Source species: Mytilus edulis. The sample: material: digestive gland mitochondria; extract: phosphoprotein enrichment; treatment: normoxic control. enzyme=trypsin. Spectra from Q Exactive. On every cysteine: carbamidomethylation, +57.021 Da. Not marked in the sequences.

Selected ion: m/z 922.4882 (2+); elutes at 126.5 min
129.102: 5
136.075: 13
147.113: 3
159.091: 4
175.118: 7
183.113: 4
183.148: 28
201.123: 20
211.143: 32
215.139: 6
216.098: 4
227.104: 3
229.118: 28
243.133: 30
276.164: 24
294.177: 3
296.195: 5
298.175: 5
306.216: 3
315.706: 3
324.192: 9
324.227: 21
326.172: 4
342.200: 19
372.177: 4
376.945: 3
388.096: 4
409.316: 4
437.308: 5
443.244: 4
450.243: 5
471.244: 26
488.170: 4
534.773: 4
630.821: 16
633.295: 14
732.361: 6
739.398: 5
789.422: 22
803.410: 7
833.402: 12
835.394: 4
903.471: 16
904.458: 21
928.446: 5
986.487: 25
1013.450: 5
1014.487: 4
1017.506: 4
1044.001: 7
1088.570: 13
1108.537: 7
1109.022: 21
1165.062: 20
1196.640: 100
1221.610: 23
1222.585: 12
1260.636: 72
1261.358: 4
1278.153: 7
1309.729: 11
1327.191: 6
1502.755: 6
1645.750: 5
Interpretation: EVIELPLM(+15.99)NPELFQR, probability 99%
Modified residues: oxidation on M8
Error: +3.7 ppm
Intensity explained: 46%
Residues the ladder does not order: E1-V2, P6-M8, P10-L12, F13-Q14
What each peak is: 1196.640 (y10-CH4SO+); 1260.636 (y10+); 229.118 (b2+); 471.244 (b4+); 789.422 (y6+); 324.227 (internal LPL); 201.123 (a2+); 342.200 (b3+); 903.471 (y7+); 630.821 (y10++); 1309.729 (y11-CH4SO+); 324.192 (b3-H2O+); 175.118 (y1+); 1502.755 (y12+); 450.243 (y3+)